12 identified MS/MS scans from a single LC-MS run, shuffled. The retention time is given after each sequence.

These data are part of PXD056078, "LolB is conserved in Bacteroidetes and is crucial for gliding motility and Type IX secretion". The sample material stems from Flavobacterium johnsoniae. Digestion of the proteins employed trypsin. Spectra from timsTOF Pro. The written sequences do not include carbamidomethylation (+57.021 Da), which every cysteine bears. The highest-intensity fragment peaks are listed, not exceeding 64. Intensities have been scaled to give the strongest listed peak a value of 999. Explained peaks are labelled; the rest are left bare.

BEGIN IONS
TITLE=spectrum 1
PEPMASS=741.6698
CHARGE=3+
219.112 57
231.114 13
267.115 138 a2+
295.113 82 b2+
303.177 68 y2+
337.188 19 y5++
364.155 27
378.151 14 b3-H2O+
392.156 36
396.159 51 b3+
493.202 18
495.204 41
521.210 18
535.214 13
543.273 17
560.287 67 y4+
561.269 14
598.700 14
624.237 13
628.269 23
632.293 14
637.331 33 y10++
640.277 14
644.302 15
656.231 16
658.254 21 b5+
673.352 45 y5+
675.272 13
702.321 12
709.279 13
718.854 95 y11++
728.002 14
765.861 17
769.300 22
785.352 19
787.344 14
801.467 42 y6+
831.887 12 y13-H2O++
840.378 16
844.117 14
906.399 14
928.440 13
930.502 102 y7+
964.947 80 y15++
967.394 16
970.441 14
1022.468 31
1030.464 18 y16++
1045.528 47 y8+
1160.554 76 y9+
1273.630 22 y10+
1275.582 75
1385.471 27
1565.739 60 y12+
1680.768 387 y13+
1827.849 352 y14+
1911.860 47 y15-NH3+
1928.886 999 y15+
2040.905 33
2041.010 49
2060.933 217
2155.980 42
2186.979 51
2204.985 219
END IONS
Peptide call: YMTFDEYLDDEKIQEQR - 0.99
Retention time: 38.4 min

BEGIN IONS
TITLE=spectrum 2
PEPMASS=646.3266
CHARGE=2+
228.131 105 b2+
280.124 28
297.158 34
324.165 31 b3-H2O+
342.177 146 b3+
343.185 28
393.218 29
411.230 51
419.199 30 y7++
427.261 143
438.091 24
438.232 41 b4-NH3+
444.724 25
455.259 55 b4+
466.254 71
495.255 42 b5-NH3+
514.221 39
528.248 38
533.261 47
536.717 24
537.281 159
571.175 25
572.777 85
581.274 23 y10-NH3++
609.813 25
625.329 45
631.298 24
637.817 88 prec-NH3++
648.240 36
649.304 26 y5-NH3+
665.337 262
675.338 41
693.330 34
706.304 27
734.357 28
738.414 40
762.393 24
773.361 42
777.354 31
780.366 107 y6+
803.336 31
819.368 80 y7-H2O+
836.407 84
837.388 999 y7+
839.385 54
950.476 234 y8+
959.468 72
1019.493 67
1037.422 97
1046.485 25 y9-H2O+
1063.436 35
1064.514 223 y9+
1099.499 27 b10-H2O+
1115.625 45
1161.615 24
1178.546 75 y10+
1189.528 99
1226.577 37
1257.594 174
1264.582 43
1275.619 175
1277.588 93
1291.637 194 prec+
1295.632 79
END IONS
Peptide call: LNNIGNQAYER - 0.99
Retention time: 17.4 min

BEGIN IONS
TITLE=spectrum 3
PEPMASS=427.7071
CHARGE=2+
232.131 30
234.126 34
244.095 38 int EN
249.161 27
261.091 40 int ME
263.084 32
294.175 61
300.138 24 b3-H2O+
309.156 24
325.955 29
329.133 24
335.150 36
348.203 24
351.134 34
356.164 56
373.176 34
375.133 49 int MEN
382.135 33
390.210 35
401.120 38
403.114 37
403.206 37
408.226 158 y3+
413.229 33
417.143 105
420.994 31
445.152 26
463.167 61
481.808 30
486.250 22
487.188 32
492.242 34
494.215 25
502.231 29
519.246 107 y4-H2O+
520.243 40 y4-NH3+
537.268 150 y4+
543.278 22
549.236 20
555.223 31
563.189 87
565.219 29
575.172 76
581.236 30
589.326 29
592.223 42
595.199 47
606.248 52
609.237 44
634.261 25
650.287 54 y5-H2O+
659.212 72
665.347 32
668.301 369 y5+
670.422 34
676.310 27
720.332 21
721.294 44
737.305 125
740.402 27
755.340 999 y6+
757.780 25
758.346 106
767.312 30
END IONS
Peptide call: VSMENFK - 0.99
Retention time: 21.9 min

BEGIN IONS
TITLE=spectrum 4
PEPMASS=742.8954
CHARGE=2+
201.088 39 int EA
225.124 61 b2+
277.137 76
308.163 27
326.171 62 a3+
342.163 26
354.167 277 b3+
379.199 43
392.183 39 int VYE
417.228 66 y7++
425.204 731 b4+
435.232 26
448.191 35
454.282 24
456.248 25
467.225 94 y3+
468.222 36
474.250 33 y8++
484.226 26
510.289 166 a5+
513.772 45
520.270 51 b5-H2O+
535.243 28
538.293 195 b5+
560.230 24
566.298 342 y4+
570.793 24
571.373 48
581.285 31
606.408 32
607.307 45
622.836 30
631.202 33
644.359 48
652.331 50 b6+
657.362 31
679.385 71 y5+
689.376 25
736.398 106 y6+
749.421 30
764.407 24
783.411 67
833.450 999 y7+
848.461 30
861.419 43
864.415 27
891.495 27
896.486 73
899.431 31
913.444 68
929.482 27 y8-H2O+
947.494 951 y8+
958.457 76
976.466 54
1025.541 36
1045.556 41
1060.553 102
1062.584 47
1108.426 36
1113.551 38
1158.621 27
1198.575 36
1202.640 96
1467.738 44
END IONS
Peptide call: [Gln->pyro-Glu]-QIEAINPGIVYER - 0.99
Retention time: 47.1 min

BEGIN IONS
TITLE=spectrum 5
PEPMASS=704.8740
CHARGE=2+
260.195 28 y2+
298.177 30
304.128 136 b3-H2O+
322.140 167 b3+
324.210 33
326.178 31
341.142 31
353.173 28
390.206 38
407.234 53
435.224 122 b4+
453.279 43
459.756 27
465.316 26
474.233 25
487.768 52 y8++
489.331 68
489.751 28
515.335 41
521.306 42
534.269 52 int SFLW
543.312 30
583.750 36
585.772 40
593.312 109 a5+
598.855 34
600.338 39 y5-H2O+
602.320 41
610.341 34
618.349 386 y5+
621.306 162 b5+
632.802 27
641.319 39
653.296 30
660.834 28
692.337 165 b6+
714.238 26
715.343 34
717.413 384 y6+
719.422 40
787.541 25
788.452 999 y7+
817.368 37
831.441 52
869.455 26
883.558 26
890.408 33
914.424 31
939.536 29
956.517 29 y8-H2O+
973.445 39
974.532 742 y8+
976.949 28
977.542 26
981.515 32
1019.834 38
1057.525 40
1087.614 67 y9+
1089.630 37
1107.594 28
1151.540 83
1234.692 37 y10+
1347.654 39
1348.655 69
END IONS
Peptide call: SSFLWAVEQTLK - 0.99
Retention time: 52.4 min

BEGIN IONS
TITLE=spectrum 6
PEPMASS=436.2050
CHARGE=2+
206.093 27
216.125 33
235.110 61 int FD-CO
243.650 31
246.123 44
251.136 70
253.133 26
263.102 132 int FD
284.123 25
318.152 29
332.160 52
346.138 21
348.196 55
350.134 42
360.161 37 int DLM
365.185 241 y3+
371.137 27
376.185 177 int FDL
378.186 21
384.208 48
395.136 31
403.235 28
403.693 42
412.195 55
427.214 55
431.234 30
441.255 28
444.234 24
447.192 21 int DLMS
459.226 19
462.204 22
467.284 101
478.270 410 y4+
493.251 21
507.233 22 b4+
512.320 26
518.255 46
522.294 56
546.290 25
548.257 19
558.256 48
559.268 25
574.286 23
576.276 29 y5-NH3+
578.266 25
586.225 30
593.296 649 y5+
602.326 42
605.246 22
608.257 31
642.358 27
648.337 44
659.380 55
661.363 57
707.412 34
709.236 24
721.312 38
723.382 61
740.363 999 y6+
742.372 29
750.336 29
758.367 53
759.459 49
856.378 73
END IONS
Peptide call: MFDLMSK - 0.95
Retention time: 35.3 min

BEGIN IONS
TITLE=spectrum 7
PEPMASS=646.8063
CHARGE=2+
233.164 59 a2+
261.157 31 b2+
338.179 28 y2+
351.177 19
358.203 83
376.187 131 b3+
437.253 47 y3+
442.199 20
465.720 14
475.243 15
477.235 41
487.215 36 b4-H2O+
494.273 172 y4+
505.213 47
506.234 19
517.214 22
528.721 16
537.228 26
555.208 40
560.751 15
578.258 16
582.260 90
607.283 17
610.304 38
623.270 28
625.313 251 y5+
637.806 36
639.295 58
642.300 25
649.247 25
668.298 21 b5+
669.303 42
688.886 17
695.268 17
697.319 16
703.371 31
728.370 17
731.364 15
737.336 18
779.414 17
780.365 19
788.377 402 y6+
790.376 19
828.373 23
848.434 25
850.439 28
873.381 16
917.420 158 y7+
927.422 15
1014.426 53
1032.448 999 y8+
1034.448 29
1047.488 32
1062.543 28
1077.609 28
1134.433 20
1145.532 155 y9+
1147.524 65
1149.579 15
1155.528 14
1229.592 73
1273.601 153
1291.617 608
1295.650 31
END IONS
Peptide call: FIDEYMGVYR - 0.99
Retention time: 36.9 min

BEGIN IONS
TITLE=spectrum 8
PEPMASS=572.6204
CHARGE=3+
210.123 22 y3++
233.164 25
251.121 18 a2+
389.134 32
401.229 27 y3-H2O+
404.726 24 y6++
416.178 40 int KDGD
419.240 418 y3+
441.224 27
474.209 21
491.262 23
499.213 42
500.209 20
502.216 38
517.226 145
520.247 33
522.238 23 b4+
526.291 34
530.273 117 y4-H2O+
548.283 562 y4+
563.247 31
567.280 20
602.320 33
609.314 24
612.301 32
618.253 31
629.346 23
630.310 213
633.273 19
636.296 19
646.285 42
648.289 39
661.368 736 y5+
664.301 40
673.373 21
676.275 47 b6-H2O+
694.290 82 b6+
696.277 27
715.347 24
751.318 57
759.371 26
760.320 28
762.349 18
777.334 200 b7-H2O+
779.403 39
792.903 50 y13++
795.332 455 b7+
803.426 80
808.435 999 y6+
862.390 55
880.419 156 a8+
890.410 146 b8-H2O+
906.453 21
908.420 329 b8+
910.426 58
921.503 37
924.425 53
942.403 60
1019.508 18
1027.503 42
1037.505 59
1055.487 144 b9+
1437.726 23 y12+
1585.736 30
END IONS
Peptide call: MFKDGDTIFIEPFR - 0.99
Retention time: 45.0 min

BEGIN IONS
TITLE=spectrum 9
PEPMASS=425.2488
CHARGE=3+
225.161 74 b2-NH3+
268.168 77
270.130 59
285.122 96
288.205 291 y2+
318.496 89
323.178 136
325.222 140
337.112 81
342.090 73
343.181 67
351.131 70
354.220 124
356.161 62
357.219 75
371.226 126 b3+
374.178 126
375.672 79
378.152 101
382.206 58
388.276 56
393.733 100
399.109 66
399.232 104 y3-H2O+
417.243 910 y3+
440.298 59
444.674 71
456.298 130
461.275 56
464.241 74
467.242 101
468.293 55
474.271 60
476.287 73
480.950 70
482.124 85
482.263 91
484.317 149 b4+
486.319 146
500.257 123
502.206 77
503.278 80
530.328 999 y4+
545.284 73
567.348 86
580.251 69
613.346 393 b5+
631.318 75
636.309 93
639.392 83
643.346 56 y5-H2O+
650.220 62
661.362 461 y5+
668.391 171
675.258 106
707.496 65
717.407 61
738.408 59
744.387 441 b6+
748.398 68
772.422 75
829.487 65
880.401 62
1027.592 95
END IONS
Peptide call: KLEIEMLEIR - 0.90
Retention time: 40.8 min

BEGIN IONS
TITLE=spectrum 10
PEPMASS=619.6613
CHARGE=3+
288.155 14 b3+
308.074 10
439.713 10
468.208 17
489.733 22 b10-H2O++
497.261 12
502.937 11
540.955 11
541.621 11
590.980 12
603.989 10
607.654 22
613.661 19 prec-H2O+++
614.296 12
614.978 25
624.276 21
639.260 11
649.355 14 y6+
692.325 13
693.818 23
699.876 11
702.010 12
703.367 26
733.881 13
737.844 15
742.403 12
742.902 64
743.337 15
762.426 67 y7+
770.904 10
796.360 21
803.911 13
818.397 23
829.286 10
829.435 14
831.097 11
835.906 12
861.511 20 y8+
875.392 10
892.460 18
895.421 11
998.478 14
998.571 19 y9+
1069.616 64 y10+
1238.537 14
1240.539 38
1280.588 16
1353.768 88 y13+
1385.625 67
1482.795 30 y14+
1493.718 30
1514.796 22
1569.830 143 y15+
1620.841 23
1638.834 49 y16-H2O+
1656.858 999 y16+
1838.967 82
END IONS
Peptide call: SLSSENGIAHVLNSSLTK - 0.99
Retention time: 36.5 min

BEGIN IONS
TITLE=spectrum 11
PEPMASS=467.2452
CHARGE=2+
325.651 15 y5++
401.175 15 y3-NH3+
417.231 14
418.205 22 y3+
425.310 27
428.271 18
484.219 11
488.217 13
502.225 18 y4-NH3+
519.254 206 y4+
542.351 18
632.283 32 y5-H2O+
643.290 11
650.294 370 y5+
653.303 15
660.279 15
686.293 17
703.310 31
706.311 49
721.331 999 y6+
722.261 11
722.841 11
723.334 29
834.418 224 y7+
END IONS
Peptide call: VLAMTNER - 0.99
Retention time: 18.0 min

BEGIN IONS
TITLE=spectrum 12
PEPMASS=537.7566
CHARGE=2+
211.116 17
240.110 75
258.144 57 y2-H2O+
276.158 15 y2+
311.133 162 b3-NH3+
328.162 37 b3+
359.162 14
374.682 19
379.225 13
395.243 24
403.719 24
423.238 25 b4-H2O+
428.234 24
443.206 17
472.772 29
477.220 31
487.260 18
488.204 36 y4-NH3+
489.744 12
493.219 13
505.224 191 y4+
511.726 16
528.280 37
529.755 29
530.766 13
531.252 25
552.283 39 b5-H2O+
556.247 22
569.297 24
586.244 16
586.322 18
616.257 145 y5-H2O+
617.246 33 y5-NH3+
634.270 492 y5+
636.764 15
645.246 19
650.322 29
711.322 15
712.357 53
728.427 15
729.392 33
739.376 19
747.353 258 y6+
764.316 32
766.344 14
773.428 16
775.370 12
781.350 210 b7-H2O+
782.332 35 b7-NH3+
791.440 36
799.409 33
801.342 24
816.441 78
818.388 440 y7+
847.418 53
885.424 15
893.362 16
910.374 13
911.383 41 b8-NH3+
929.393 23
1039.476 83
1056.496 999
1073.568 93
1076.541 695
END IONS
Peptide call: QQALENDEK - 0.99
Retention time: 8.8 min